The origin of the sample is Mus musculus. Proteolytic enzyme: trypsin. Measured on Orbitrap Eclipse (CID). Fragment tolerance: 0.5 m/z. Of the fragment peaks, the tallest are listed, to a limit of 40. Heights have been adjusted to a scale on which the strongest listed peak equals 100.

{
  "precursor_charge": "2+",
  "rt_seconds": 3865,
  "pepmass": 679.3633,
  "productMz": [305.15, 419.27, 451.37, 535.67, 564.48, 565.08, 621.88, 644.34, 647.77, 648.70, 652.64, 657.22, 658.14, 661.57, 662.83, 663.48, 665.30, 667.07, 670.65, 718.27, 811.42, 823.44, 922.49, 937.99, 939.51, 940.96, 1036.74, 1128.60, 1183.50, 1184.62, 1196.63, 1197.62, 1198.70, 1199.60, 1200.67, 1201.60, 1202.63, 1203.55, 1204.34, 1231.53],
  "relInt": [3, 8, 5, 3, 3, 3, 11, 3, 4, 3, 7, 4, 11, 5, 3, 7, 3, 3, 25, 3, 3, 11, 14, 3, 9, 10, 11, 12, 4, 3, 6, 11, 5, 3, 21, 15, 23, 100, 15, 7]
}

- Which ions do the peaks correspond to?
  m/z 670.65: parent-H2O++
m/z 922.49: b5
m/z 1036.74: b6
m/z 823.44: b4
m/z 939.51: y7
m/z 419.27: b1
m/z 1183.50: b7
m/z 305.15: y2-NH3
m/z 1184.62: b7 M+1
m/z 811.42: y6
m/z 665.30: y5-NH3

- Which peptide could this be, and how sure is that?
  {"[TMTpro]-NQEFVNFR": 0.99}

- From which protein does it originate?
  Protein NipSnap homolog 2 (Nipsnap2, O55126), residues 142 to 149.

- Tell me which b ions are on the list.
  b1, b4, b5, b6 and b7.

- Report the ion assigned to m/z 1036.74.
  The signal at m/z 1036.74 corresponds to b6, namely the first 6 residues (NQEFVN), charge 1+.